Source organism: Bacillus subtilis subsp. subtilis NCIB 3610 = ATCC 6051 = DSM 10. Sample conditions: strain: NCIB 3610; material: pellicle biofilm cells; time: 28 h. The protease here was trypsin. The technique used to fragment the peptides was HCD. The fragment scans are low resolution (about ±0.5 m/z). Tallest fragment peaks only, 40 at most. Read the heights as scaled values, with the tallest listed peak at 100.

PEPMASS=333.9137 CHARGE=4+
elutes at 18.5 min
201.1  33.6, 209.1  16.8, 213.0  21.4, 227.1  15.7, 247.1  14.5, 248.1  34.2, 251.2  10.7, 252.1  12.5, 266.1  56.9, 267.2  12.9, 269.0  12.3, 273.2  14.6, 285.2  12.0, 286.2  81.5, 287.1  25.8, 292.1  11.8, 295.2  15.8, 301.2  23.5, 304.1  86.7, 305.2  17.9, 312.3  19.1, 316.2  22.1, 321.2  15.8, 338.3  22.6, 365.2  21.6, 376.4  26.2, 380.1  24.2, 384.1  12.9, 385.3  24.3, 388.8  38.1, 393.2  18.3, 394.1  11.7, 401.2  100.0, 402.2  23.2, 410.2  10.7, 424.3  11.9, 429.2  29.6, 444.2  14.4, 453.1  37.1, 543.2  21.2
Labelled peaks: y2 at 304.1; y3 at 401.2; y3++ at 201.1; y6++ at 388.8; y7++ at 453.1; b3 at 266.1; b4 at 429.2; b7++ at 385.3; b3-H2O at 248.1; y3 isotope at 402.2
Ranking:
- GAHYKPDYPER (confidence 0.99)
PTMs: none
Elemental formula: C60H85N17O18
Calculated mass: 1331.6258 Da
Precursor error: -0.1 ppm
Species: Bacillus subtilis
Neutral mass: 1331.626 Da
Order taken from the database: G1-H3, P6-D7, E10-R11